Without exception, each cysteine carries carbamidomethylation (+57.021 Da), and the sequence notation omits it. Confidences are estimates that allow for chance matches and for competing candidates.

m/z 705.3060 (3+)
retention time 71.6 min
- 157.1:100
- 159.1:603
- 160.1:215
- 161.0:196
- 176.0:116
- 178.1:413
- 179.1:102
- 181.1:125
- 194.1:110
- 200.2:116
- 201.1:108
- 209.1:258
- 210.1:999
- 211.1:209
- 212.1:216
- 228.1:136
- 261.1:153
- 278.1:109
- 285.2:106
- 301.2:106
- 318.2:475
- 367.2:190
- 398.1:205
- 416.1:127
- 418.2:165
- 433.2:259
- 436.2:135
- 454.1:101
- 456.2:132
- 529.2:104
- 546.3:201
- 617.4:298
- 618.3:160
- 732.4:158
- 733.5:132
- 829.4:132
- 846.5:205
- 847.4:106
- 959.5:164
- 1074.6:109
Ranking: {"[Gln->pyro-Glu]-QPGTSGNDNWDLNDALDGGGK": "99%"}
PTMs: cyclisation to pyroglutamate on the N-terminus; Molecular formula: C87H128N26O36; Backbone bonds with an ion: 12 of 20; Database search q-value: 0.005
Peak annotations:
261.1 y3
318.2 y4
433.2 y5
546.3 y6
617.4 y7
732.4 y8
846.5 y9
959.5 y10
1074.6 y11
209.1 b2
367.2 b4
454.1 b5
301.2 y4-NH3
829.4 y9-NH3
436.2 b5-H2O
181.1 a2
159.1 imm W
618.3 y7 isotope
847.4 y9 isotope

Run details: The digesting enzyme was trypsin. The spectra were recorded with HCD fragmentation. MS2 resolution: low (0.5 m/z tolerance).